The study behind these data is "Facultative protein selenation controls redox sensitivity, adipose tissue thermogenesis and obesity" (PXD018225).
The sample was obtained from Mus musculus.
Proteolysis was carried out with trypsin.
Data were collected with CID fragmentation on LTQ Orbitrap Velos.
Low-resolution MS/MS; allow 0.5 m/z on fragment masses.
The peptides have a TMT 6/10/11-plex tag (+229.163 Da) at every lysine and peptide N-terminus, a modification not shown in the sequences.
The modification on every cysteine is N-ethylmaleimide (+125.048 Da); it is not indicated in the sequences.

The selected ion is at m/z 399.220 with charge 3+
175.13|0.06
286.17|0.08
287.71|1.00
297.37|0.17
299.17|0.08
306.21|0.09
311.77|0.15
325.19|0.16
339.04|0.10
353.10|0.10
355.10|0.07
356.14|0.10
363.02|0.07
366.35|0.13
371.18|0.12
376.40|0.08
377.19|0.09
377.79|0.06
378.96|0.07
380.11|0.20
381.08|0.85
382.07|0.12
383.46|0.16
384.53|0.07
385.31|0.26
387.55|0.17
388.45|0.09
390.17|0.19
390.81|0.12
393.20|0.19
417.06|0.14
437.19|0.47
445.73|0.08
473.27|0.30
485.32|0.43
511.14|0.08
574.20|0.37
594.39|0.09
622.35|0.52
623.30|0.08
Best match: IAAHHMMR (prob. 99%)
Modifications: only the fixed ones
Chemical formula: C48[13C]4H87N16[15N]O11S2
Protein: CCR4-NOT transcription complex subunit 1 (Cnot1, Q6ZQ08)
Taxon: Mus musculus
Precursor neutral mass: 1194.638 Da
Residues the ladder does not order: I1-A3
Peak identities: 175.13 -> y1 | 287.71 -> y4^2+ | 306.21 -> y2 | 311.77 -> b4^2+ | 356.14 -> y5^2+ | 380.11 -> b5^2+ | 437.19 -> y3 | 445.73 -> b6^2+ | 485.32 -> b3 | 511.14 -> b7^2+ | 574.20 -> y4 | 622.35 -> b4 | 623.30 -> b4 iso1